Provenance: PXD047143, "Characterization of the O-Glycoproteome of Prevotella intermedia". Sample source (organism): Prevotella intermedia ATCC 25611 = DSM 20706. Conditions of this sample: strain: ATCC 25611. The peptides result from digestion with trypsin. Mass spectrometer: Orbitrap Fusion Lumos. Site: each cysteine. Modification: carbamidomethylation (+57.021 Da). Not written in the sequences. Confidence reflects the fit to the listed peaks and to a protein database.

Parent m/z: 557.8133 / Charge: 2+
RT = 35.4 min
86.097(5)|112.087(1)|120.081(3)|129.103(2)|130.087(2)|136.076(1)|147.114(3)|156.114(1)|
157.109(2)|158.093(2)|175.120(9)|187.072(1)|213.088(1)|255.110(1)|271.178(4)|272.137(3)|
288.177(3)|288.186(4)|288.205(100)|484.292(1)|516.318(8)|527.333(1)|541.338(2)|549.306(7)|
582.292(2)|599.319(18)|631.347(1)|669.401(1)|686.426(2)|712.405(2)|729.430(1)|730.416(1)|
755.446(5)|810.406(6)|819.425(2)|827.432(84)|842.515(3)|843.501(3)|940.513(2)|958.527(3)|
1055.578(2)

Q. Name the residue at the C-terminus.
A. Arginine [R].

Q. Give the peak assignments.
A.
86.097,imm(L/I)
112.087,imm(R-NH3)
157.109,y1-H2O
158.093,y1-NH3
175.120,y1
255.110,b2-NH3
271.178,y2-NH3
272.137,b2
288.205,y2
484.292,b4
516.318,y4
549.306,p-NH3²⁺
582.292,b5-NH3
599.319,b5
631.347,y5
712.405,b6
730.416,y6
810.406,b7-NH3
827.432,b7
843.501,y7
940.513,b8
958.527,y8

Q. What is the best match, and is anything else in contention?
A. {"RDIVDLDIR": 0.99}

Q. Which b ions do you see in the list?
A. b2, b4, b5, b6, b7 and b8.

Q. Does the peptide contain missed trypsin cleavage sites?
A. The chain stayed uncut after R1, which makes 1.

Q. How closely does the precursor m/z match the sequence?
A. Calculated m/z 557.8144 implies an error of -1.9 ppm.